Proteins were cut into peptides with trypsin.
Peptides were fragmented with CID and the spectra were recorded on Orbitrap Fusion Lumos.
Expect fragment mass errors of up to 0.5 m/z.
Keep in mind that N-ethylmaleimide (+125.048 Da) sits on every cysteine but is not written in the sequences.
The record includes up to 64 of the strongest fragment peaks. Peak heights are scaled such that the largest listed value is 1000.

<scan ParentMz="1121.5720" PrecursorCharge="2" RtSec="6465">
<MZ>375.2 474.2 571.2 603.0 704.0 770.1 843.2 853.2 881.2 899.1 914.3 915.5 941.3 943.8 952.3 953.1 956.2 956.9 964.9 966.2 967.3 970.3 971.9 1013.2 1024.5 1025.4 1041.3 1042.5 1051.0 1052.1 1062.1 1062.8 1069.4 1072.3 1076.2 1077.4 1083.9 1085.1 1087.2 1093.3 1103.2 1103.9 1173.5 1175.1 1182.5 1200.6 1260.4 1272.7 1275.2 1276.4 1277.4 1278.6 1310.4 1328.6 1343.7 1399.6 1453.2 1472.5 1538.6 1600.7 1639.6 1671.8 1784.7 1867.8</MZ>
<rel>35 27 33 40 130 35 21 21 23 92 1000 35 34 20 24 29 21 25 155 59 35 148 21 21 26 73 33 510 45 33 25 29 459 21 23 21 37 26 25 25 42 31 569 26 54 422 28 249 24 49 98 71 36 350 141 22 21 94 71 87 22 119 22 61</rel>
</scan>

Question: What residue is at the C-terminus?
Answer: Arginine, written R.

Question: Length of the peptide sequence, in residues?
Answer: Length: 20 residues.

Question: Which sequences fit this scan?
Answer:
- TDIQIAQEAVMQPITEVAER [confident, 99%]

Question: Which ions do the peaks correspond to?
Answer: y3 = 375.2 | y4 = 474.2 | y5 = 603.0 | y6 = 704.0 | y8 = 914.3 | y9 = 1042.5 | y10 = 1173.5 | y11 = 1272.7 | y12 = 1343.7 | y13 = 1472.5 | y14 = 1600.7 | y15 = 1671.8 | y16 = 1784.7 | y17++ = 956.9 | b5 = 571.2 | b7 = 770.1 | b8 = 899.1 | b9 = 970.3 | b10 = 1069.4 | b11 = 1200.6 | b12 = 1328.6 | b14 = 1538.6 | b15 = 1639.6 | b17 = 1867.8 | y9-H2O = 1024.5 | y9-NH3 = 1025.4 | b9-H2O = 952.3 | b11-H2O = 1182.5 | b12-H2O = 1310.4

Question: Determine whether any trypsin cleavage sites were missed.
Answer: No missed cleavages.

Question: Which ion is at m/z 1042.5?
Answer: The annotation at m/z 1042.5 is y9, which stands for the last 9 residues (QPITEVAER), charge 1+.

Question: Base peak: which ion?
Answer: The annotation at m/z 914.3 is y8, which stands for the last 8 residues (PITEVAER), charge 1+.